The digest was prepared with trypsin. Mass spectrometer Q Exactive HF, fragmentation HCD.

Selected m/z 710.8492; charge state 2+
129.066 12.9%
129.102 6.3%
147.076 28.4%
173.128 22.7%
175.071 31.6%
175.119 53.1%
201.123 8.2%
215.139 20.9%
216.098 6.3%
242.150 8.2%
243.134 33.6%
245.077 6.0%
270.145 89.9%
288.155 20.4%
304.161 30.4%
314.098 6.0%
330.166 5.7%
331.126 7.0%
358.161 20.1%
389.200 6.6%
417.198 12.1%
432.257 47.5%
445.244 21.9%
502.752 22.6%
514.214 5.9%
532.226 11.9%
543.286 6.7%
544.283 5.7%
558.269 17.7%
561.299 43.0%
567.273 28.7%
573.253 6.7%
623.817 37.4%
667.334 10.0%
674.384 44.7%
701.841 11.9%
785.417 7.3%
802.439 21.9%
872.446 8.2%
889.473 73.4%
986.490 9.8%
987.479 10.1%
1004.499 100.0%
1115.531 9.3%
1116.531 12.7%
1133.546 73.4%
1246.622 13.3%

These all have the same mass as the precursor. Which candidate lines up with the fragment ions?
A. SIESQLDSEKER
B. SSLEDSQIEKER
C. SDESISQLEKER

B (SSLEDSQIEKER).

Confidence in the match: firm, 99%
Peak assignments: [(147.076, "a2"), (173.128, "int SL-CO"), (175.071, "b2"), (175.119, "y1"), (201.123, "int SL"), (215.139, "int LE-CO"), (216.098, "int SQ"), (242.150, "int QI"), (243.134, "int LE"), (245.077, "int ED"), (270.145, "b3-H2O"), (288.155, "b3"), (304.161, "y2"), (330.166, "int SLE"), (331.126, "int DSQ"), (358.161, "int LED"), (389.200, "a4"), (417.198, "b4"), (432.257, "y3"), (445.244, "y7++"), (502.752, "y8++"), (514.214, "b5-H2O"), (532.226, "b5"), (543.286, "y4-H2O"), (558.269, "y9-H2O++"), (561.299, "y4"), (567.273, "y9++"), (623.817, "y10++"), (667.334, "y11++"), (674.384, "y5"), (701.841, "precursor-H2O++"), (785.417, "y6-NH3"), (802.439, "y6"), (872.446, "y7-NH3"), (889.473, "y7"), (986.490, "y8-H2O"), (987.479, "y8-NH3"), (1004.499, "y8"), (1115.531, "y9-H2O"), (1116.531, "y9-H2O 13C"), (1133.546, "y9"), (1246.622, "y10")]